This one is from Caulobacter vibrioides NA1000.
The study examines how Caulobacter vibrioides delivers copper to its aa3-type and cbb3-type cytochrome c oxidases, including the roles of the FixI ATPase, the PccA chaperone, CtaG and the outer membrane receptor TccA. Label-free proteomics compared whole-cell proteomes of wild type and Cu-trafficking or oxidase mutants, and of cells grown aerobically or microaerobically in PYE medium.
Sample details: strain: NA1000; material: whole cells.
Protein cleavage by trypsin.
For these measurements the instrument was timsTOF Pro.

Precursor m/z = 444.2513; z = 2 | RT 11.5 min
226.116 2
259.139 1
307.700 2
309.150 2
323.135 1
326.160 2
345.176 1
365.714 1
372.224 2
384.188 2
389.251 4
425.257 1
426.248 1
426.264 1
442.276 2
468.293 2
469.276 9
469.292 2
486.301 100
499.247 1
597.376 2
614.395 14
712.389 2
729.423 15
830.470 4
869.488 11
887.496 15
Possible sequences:
1. GTDKPLTR, firm
Precursor mass error: +0.9 ppm
Bonds covered: 5 of 7
Protein: Inosine-uridine nucleoside N-ribohydrolase (CCNA_02698, A0A0H3CBA8)
Location: 67-74
Neutral mass: 886.488 Da
Order not shown by the fragments: L6-R8
Fragment assignments: y4 at 486.301 | y6 at 729.423 | parent at 887.496 | y5 at 614.395 | y4-NH3 at 469.276 | y7 at 830.470 | y3 at 389.251 | b4-H2O at 384.188 | y6-NH3 at 712.389 | y4-H2O at 468.293 | y5(2+) at 307.700 | y3-NH3 at 372.224 | b5 at 499.247 | y2-NH3 at 259.139 | int TDK at 345.176